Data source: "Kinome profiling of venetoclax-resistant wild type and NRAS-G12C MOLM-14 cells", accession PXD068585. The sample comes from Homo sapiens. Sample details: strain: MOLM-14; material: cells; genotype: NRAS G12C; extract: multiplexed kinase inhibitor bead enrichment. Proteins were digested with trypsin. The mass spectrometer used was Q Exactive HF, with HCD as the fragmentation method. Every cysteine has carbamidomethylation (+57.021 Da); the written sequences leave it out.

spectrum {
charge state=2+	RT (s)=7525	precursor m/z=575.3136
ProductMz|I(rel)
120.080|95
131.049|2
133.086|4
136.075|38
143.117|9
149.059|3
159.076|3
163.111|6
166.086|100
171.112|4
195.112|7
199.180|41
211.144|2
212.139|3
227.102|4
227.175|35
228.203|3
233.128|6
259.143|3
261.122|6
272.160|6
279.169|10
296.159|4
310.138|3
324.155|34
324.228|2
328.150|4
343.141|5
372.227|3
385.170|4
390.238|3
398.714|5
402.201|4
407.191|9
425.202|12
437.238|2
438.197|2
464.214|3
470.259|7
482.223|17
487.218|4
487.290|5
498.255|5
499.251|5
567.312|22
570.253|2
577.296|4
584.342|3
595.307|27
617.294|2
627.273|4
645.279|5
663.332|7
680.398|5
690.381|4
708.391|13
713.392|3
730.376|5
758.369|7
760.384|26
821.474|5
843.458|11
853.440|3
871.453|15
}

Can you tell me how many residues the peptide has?
Length: 10 residues.

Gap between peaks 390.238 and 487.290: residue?
gap=97.052; residue=proline (P); residue mass=97.053

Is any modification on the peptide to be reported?
Modifications to report: none.

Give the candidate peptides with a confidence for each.
LLYPPETGLF
Reliability: high

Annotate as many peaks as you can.
166.09 (y1); 279.17 (y2); 437.24 (y4); 663.33 (y6); 760.38 (y7); 227.18 (b2); 390.24 (b3); 487.29 (b4); 584.34 (b5); 871.45 (b8); 372.23 (b3-H2O); 853.44 (b8-H2O); 199.18 (a2); 843.46 (a8); 143.12 (internal GL-CO); 159.08 (internal TG); 171.11 (internal GL); 195.11 (internal PP); 227.10 (internal PE); 233.13 (internal YP-CO); 261.12 (internal YP); 272.16 (internal TGL); 310.14 (internal PET-H2O); 324.16 (internal PPE); 328.15 (internal PET); 385.17 (internal PETG); 425.20 (internal PPET); 482.22 (internal PPETG); 487.22 (internal YPPE); 498.26 (internal PETGL); 595.31 (internal PPETGL); 120.08 (Imm-F); 136.08 (Imm-Y)

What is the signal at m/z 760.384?
Peak at m/z 760.384, assigned y7: the last 7 residues (PPETGLF), charge 1+.

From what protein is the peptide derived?
Tyrosine-protein kinase CSK (CSK, P41240), residues 95 to 104.